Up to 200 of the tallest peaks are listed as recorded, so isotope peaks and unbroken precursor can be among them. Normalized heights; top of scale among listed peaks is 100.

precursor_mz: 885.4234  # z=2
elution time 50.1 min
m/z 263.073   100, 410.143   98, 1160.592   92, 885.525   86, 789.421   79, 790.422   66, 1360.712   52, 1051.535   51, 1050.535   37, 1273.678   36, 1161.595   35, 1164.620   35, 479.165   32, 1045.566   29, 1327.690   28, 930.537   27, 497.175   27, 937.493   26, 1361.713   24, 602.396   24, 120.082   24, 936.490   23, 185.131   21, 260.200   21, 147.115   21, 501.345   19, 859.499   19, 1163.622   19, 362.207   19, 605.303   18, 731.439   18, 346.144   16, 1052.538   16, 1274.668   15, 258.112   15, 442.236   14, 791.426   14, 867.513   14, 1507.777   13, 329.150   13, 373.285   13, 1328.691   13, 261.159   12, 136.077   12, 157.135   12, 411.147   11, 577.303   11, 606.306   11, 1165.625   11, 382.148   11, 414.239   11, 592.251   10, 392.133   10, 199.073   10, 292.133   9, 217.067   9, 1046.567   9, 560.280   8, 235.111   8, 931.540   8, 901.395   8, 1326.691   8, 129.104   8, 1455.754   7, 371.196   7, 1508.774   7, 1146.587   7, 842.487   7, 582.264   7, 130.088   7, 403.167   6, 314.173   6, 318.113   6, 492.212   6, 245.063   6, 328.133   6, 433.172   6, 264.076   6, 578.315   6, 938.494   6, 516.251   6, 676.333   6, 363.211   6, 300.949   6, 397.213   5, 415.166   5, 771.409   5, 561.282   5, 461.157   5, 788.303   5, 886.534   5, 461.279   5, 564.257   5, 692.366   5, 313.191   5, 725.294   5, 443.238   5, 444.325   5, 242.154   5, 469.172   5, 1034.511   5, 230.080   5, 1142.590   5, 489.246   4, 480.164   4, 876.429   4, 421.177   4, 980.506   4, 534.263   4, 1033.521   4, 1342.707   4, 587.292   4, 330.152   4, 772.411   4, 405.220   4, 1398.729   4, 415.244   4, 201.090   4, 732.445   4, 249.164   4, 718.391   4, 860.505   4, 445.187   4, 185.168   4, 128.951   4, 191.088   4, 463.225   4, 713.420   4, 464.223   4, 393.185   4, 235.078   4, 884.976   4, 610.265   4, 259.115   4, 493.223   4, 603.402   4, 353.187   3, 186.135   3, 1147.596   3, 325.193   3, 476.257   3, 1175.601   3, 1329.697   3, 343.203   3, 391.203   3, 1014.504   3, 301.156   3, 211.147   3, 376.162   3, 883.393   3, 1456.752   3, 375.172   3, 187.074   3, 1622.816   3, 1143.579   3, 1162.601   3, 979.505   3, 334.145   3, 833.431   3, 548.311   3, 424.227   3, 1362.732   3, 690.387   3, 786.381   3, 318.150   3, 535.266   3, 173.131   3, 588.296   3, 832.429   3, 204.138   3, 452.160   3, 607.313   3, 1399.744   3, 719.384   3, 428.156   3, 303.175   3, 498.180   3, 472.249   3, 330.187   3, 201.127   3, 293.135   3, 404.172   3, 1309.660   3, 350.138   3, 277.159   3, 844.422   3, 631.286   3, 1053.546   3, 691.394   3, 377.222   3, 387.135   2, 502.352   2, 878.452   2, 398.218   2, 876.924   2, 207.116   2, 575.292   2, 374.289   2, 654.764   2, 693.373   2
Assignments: 147.115 y1; 260.200 y2; 373.285 y3; 444.325 y4; 501.345 y5; 602.396 y6; 731.439 y7; 859.499 y8; 930.537 y9; 1045.566 y10; 1160.592 y11; 1273.678 y12; 1360.712 y13; 1507.777 y14; 1622.816 y15; 263.073 b2; 410.143 b3; 497.175 b4; 610.265 b5; 725.294 b6; 129.104 y1-H2O; 130.088 y1-NH3; 1142.590 y11-H2O; 1342.707 y13-H2O; 199.073 b2-CH4SO; 245.063 b2-H2O; 346.144 b3-CH4SO; 392.133 b3-H2O; 479.165 b4-H2O; 592.251 b5-H2O; 235.078 a2; 382.148 a3; 582.264 a5; 876.429 precursor-H2O++; 173.131 int. SI-CO; 187.074 int. DA; 201.127 int. SI; 207.116 int. FS-CO; 235.111 int. FS; 242.154 int. GAI; 258.112 int. QE; 329.150 int. AQE; 343.203 int. TGAI; 350.138 int. DFS; 463.225 int. DFSI; 120.082 Imm-F; 259.115 int. QE isotope; 264.076 b2 isotope; 330.152 int. AQE isotope; 374.289 y3 isotope; 411.147 b3 isotope; 480.164 b4-H2O isotope; 498.180 b4 isotope; 502.352 y5 isotope; 603.402 y6 isotope; 732.445 y7 isotope; 860.505 y8 isotope; 876.924 precursor-H2O++ isotope; 931.540 y9 isotope; 1046.567 y10 isotope; 1161.595 y11 isotope; 1162.601 y11 2nd isotope; 1361.713 y13 isotope; 1508.774 y14 isotope
Suggested sequence: M[Oxidation]DFSIDDAQETGAIIK
Probability: 90%
Could also be: none
PTMs: oxidation on M1; Theoretical neutral mass: 1768.8189 Da; Precursor error: +7.5 ppm; Bonds covered: 15 of 15; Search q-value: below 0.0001; Observed mass: 1768.832 Da; Order not shown by the fragments: none
Another precursor seems to contribute: LAEGAYINFPSGSVTGGK/2 at m/z 884.46, with 185.131 b2; 204.138 y2; 261.159 y3; 314.173 b3; 362.207 y4; 371.196 b4; 442.236 b5; 461.279 y5; 548.311 y6; 605.303 b6; 692.366 y8; 789.421 y9; 832.429 b8; 936.490 y10; 979.505 b9; 1050.535 y11; 1163.622 y12; 1326.691 y13

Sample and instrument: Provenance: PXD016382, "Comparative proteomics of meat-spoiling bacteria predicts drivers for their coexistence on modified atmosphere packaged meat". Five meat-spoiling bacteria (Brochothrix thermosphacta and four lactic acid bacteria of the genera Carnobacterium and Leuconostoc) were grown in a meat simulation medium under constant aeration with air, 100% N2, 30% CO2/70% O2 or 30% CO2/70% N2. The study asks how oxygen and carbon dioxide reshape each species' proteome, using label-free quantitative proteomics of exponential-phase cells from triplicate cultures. The sample: material: bacterial cells; medium: meat simulation medium; time: exponential growth phase. Digestion protease: trypsin. Which instrument and fragmentation? Q Exactive HF-X and HCD.